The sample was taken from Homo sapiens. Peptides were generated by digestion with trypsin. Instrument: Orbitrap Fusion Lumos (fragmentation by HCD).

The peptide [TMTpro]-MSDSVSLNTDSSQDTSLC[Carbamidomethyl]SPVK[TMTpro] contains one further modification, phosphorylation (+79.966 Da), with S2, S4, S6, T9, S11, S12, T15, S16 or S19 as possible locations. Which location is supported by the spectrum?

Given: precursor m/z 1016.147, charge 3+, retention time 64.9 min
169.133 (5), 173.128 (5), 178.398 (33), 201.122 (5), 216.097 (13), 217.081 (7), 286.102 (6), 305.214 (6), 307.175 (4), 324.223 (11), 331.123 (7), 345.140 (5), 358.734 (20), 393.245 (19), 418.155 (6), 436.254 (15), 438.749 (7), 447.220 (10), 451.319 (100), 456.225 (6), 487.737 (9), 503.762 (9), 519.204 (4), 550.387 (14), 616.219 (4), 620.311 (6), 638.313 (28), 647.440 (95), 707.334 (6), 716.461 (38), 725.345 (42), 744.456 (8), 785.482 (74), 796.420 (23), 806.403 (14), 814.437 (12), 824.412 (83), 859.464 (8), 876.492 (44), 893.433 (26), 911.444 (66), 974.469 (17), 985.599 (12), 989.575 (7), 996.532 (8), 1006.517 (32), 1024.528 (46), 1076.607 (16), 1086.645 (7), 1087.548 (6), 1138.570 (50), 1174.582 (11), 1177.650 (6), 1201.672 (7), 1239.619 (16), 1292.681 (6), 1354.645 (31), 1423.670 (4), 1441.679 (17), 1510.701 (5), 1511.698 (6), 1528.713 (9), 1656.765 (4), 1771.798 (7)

Localization to S19 is in line with y5^2+ at 487.737, y4 at 814.437 and y5 at 974.469; localization to S16 is not. On the basis of y4 at 814.437, y5 at 974.469 and y7 at 1174.582, the site that fits is S19, not T15. y4 at 814.437, y5 at 974.469 and y7 at 1174.582 can be matched with the modification on S19, but not with it on S12. S19 is the site: [TMTpro]-MSDSVSLNTDSSQDTSLC[Carbamidomethyl]S[Phospho]PVK[TMTpro].

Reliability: 99%
Annotation: 451.319: y1 | 550.387: y2 | 647.440: y3 | 324.223: y3^2+ | 814.437: y4 | 974.469: y5 | 487.737: y5^2+ | 1087.548: y6 | 1174.582: y7 | 436.254: b1 | 638.313: b3 | 725.345: b4 | 824.412: b5 | 911.444: b6 | 1024.528: b7 | 1138.570: b8 | 1239.619: b9 | 1354.645: b10 | 1441.679: b11 | 1528.713: b12 | 1656.765: b13 | 1771.798: b14 | 716.461: y4-H3PO4 | 796.420: y4-H2O | 358.734: y4-H3PO4^2+ | 876.492: y5-H3PO4 | 438.749: y5-H3PO4^2+ | 989.575: y6-H3PO4 | 1076.607: y7-H3PO4 | 1177.650: y8-H3PO4 | 1292.681: y9-H3PO4 | 707.334: b4-H2O | 806.403: b5-H2O | 893.433: b6-H2O | 1006.517: b7-H2O | 1423.670: b11-H2O | 1510.701: b12-H2O | 996.532: a7 | 173.128: int. SL-CO | 201.122: int. SL | 216.097: int. NT | 217.081: int. TD | 331.123: int. NTD | 345.140: int. QDT | 418.155: int. NTDS | 305.214: cleaved tag | 1511.698: b12-H2O 13C